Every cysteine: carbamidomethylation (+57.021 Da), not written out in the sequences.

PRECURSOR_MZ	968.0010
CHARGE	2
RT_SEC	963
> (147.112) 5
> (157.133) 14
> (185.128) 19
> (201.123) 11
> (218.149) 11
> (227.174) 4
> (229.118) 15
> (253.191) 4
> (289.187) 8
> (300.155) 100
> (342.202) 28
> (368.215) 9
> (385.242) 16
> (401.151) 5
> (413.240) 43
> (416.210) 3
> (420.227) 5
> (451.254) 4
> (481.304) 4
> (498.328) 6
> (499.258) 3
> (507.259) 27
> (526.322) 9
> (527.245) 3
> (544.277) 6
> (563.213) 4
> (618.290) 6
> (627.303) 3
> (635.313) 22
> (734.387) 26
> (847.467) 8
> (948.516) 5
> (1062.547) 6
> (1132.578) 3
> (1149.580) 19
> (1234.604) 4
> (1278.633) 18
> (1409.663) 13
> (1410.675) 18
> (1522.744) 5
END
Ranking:
* ALDLLMESNAIIQSM(ox)AAK: possible, 60%
* ALDLLM(ox)ESNAIIQSMAAK: possible, 40%
Precursor neutral mass: 1933.987 Da
Annotated peaks (first sequence): 147.112: y1+ | 218.149: y2+ | 289.187: y3+ | 948.516: y9+ | 1149.580: y11+ | 1278.633: y12+ | 1409.663: y13+ | 1522.744: y14+ | 185.128: b2+ | 300.155: b3+ | 413.240: b4+ | 526.322: b5+ | 201.123: y2-NH3+ | 157.133: a2+ | 385.242: a4+ | 498.328: a5+ | 227.174: int(LL) | 229.118: int(LD) | 342.202: int(LDL) | 1410.675: y13+ 13C

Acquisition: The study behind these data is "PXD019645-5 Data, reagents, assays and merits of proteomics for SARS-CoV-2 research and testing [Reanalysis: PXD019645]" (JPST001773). Digest: trypsin. Instrument = Orbitrap Fusion Lumos.